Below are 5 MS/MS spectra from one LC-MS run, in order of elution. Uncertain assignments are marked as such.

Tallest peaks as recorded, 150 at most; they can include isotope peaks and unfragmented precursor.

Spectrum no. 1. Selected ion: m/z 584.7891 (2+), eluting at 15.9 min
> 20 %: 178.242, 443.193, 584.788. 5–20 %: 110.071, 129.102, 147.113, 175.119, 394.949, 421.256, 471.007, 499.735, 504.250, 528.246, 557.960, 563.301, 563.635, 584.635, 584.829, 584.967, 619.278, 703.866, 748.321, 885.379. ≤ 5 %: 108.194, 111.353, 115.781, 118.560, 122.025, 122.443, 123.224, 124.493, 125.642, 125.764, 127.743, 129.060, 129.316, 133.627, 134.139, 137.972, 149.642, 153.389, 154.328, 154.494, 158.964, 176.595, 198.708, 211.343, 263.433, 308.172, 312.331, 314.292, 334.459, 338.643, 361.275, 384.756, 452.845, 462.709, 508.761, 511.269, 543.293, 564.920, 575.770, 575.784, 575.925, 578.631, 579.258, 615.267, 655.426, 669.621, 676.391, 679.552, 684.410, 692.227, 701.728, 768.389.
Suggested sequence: LGIHEDSQNR
Estimated probability: 0.98
Modifications: none
Chemical formula: C47H77N17O18
Monoisotopic mass: 1167.5632 Da
Precursor mass error: +0.3 ppm
Taxon: Homo sapiens
Observed mass: 1167.564 Da
Stretches of unproven order: S7-N9
Labelled peaks: 584.788 is p(2+), 443.193 is y7(2+), 748.321 is y6, 885.379 is y7, 110.071 is Imm-H, 499.735 is y8(2+), 175.119 is y1, 528.246 is y9(2+), 619.278 is y5, 421.256 is b4, 504.250 is y4, 575.784 is p-H2O(2+), 308.172 is internal GIH

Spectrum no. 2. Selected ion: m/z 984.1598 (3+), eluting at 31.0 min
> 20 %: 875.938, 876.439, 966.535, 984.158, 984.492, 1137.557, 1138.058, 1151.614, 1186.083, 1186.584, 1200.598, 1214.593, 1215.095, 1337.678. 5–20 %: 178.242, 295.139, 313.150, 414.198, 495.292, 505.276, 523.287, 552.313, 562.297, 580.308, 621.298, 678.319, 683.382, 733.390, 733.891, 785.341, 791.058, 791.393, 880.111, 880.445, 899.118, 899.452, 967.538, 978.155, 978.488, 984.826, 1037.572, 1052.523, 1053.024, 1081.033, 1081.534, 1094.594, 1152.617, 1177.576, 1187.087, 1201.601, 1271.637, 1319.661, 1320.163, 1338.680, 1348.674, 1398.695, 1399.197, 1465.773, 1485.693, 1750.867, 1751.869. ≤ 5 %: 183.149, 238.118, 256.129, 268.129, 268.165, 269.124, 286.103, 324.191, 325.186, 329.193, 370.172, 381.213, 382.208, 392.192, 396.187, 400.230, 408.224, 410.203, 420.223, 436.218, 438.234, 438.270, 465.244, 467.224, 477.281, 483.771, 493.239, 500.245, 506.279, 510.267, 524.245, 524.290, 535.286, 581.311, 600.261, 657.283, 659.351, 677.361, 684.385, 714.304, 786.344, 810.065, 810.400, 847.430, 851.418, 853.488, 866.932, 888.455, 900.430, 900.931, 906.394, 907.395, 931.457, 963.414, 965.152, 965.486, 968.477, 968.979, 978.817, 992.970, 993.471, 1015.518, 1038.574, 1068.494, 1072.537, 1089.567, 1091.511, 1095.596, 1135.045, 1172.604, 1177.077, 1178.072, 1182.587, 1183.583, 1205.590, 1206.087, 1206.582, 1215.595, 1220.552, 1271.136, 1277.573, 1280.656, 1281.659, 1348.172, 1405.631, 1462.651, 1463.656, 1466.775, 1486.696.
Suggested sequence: unidentified
Observed mass: 2949.458 Da

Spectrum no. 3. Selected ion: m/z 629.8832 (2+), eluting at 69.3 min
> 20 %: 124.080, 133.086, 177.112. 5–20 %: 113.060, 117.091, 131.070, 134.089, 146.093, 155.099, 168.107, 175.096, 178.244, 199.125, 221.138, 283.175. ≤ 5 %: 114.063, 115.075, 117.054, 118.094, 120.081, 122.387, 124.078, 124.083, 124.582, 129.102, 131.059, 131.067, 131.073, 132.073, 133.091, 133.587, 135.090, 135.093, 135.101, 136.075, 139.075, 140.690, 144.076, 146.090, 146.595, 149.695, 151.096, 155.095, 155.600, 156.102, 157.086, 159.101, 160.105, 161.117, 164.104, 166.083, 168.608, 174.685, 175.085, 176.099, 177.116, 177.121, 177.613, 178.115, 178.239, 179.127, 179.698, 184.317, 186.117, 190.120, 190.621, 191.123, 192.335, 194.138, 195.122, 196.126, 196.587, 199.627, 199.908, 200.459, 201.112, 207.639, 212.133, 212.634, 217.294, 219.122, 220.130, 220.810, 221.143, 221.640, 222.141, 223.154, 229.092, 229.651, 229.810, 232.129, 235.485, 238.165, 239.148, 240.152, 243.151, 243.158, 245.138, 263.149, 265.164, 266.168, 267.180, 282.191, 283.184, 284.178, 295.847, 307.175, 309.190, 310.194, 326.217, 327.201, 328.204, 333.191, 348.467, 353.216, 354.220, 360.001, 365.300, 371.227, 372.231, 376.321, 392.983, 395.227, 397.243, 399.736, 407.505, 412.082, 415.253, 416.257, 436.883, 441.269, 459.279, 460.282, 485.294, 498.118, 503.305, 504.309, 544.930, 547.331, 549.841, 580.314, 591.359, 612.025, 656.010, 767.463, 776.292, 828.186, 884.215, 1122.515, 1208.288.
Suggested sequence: unassigned
Observed mass: 1257.752 Da

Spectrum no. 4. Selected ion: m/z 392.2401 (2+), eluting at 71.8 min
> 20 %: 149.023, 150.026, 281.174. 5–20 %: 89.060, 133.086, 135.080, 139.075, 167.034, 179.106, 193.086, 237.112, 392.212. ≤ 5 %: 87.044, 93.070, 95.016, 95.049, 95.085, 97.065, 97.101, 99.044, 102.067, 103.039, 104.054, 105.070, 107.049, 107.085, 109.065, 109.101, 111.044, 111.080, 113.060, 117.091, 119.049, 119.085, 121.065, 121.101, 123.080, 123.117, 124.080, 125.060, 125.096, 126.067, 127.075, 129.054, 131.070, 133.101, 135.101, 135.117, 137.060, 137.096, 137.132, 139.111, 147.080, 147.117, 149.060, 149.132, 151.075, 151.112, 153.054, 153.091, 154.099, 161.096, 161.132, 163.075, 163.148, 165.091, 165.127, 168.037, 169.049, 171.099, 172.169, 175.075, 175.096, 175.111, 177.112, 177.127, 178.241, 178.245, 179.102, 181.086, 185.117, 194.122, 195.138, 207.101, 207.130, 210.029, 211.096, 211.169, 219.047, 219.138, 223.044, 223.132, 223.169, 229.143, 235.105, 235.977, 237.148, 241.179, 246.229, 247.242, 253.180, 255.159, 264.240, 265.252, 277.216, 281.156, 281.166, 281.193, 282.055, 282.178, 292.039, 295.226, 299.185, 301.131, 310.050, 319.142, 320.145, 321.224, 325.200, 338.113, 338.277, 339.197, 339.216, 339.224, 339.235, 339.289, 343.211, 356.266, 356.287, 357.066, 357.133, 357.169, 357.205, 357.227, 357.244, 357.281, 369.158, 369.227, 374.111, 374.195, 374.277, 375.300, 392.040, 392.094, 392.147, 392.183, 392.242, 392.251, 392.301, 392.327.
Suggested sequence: unknown
Observed mass: 782.466 Da

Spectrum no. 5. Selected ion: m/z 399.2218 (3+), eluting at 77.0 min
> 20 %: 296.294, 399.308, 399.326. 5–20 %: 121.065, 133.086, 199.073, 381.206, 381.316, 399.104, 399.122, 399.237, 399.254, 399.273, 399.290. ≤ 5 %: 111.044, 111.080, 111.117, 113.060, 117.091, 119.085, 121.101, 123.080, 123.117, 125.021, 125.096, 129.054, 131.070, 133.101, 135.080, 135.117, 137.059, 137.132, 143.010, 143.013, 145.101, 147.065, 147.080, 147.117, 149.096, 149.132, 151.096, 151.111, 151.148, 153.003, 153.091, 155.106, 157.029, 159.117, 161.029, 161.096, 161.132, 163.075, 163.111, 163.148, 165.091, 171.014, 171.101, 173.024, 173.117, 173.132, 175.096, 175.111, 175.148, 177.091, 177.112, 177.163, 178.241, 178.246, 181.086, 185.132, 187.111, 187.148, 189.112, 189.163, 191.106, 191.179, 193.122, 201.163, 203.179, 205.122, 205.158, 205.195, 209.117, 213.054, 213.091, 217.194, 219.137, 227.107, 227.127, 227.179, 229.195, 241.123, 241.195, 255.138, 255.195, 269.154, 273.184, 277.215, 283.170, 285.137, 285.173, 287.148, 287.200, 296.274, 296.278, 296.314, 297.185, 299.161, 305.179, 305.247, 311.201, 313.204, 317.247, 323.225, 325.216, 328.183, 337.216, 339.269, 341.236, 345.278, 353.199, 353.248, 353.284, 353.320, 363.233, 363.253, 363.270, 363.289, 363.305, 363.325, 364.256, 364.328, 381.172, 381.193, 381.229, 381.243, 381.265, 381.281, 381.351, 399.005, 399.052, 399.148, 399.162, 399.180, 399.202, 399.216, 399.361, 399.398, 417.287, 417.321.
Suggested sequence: no peptide assigned
Observed mass: 1194.644 Da

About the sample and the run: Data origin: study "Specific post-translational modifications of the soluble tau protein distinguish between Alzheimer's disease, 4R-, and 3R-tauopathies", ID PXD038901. The sample under study is from Homo sapiens. Sample details: material: post mortem brain cortex. The protease used was trypsin. Acquisition details: instrument Orbitrap Fusion Lumos, fragmentation HCD.